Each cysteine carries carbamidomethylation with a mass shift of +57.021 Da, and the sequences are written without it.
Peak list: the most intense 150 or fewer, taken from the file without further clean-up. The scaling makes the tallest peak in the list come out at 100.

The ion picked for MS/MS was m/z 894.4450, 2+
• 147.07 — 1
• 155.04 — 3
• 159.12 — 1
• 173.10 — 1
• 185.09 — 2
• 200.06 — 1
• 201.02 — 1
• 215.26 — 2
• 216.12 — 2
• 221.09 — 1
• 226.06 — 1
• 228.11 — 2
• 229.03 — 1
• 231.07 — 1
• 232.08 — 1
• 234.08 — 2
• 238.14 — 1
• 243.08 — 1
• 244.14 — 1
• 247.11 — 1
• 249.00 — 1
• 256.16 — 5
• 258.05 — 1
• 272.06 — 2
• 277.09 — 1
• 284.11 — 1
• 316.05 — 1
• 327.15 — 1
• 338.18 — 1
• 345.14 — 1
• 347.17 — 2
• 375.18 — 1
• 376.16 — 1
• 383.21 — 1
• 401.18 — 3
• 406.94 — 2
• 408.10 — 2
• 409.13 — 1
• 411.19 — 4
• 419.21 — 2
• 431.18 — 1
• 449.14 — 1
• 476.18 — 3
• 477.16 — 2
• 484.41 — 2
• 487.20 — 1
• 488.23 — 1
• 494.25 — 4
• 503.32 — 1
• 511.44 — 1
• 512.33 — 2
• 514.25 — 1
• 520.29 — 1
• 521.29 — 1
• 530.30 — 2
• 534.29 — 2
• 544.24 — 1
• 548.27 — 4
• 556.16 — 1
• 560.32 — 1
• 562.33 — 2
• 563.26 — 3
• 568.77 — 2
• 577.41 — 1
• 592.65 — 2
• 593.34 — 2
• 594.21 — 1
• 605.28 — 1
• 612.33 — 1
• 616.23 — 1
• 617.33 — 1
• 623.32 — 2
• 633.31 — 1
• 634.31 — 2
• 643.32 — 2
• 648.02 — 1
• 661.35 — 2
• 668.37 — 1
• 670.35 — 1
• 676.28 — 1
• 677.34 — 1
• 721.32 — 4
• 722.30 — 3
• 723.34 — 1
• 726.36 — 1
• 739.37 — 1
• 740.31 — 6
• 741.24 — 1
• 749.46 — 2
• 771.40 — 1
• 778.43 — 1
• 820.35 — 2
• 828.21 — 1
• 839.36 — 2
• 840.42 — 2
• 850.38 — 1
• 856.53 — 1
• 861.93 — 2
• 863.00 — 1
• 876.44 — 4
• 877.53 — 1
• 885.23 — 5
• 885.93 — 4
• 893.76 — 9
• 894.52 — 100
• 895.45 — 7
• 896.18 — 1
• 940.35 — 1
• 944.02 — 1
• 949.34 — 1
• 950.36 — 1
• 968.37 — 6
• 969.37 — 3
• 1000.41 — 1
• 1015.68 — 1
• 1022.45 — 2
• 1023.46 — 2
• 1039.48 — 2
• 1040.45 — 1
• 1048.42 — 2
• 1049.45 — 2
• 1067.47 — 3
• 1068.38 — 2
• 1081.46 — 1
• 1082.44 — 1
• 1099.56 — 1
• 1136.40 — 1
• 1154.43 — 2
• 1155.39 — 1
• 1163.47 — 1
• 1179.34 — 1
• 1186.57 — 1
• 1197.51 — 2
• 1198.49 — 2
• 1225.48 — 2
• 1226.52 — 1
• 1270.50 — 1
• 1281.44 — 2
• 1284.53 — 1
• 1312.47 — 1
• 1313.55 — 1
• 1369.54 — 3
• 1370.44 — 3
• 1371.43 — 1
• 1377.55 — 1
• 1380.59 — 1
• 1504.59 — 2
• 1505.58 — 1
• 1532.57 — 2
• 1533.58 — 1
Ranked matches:
- R[Label:13C(6)15N(4)]EDTLDVEVSASGYTK[Label:13C(6)15N(2)] (very high, 99%)
Mods: a heavy SILAC label on R1 and a heavy SILAC label on K16
Theoretical neutral mass: 1786.8704 Da
Error: +2.8 ppm
Source protein: Serine/threonine-protein kinase RIO2 (RIOK2, Q9BVS4)
Residues: 292-307
Species: Homo sapiens
What each peak is: 740.31: b6, 968.37: b8, 885.23: prec-H2O^2, 256.16: y2, 494.25: b4-H2O, 721.32: y7, 411.19: b3, 155.04: y1, 969.37: b8 M+1, 1369.54: b13, 563.26: y5, 1067.47: b9, 1370.44: b13 M+1, 476.18: y4, 419.21: y3, 1048.42: y10, 512.33: b4, 839.36: b7, 820.35: y8, 1154.43: b10, 634.31: y6, 1225.48: b11, 1068.38: b9 M+1, 383.21: a3, 238.14: y2-H2O, 741.24: b6 M+1, 950.36: b8-H2O, 1155.39: b10 M+1, 1163.47: y11, 949.34: y9, 1226.52: b11 M+1, 1377.55: y13

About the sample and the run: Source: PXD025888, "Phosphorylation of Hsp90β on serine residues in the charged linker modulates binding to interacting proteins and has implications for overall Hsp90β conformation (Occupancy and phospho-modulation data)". Taxonomy: Homo sapiens. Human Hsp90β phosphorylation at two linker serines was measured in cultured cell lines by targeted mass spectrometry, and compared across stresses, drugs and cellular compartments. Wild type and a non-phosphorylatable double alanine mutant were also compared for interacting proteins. The experiment used Orbitrap Fusion as its mass spectrometer. Fragments were measured at unit resolution, so match them within 0.5 m/z.